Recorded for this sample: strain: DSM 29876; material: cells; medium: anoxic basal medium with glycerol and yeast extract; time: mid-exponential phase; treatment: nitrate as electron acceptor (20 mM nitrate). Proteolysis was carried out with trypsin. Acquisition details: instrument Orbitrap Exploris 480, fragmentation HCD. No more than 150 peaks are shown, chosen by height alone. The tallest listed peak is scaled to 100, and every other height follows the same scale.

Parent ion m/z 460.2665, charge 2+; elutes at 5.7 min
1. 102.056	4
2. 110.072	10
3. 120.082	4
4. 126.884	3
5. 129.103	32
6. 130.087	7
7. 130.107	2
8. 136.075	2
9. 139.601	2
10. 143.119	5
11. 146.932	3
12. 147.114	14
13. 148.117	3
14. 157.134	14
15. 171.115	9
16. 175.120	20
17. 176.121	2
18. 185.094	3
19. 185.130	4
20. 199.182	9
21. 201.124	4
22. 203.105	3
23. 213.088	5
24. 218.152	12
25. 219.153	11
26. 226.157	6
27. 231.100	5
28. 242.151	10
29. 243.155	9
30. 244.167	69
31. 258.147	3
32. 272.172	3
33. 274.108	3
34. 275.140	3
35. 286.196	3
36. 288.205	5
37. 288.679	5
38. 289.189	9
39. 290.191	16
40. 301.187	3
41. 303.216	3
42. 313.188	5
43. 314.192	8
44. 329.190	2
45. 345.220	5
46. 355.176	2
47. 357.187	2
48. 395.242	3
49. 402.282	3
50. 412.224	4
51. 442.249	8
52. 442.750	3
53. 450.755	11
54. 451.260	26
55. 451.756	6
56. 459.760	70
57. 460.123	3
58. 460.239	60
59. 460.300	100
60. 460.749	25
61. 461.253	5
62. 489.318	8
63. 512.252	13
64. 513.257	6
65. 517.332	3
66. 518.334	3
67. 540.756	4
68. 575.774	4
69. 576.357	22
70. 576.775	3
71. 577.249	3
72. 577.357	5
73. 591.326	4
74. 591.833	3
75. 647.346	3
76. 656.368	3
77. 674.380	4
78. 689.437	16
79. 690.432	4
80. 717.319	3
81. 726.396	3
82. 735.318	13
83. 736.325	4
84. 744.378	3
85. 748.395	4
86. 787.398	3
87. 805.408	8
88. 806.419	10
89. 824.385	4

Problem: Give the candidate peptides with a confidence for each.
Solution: ETLSSVKR
Confidence: secure, 99%
Competing matches: n/a

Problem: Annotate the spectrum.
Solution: 175.120 y1 | 303.216 y2 | 402.282 y3 | 489.318 y4 | 576.357 y5 | 288.679 y5(2+) | 689.437 y6 | 345.220 y6(2+) | 231.100 b2 | 213.088 b2-18 | 102.056 a1 | 203.105 a2 | 451.260 precursor-18(2+) | 176.121 y1 13C | 577.357 y5 13C

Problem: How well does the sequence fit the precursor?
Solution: +5.4 ppm, based on a calculated m/z of 460.2640.

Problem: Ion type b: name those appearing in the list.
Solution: b2.